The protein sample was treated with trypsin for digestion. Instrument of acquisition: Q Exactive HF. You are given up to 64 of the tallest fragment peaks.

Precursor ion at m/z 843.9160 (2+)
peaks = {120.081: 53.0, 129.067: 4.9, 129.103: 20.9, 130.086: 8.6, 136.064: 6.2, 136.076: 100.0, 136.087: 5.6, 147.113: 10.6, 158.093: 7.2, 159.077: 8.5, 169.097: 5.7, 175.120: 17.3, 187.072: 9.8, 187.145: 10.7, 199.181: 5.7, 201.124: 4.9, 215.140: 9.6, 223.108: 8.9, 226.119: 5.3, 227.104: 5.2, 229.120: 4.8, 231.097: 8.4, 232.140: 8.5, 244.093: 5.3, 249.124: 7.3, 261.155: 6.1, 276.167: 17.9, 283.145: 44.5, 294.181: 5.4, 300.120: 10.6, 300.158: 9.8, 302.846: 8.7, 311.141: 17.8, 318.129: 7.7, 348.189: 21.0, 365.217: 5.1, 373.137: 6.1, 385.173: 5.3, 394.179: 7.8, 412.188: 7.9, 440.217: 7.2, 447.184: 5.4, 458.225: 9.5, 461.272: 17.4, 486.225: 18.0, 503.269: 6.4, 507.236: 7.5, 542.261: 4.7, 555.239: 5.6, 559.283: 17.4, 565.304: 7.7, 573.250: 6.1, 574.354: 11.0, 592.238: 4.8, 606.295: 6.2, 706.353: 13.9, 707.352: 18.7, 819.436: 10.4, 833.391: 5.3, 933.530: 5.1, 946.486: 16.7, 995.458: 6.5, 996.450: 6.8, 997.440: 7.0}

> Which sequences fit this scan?
1) YFTESIGAEDIISNK [99%]

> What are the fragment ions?
147.113 y1, 261.155 y2, 348.189 y3, 461.272 y4, 574.354 y5, 946.486 y9, 311.141 b2, 412.188 b3, 129.103 y1-H2O, 130.086 y1-NH3, 394.179 b3-H2O, 283.145 a2, 129.067 GA internal, 201.124 SI internal, 229.120 DI internal, 231.097 TE internal, 249.124 FT internal, 300.120 TES-H2O internal, 318.129 TES internal, 373.137 GAED internal, 120.081 F immonium, 136.076 Y immonium

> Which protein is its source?
Phage protein (PMI3474, B4F2P1, Proteus mirabilis), residues 199 to 213.

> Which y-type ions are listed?
y1, y2, y3, y4, y5 and y9.

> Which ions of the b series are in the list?
b2 and b3.

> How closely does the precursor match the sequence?
The calculated m/z comes out at 843.9147, for an error of +1.5 ppm.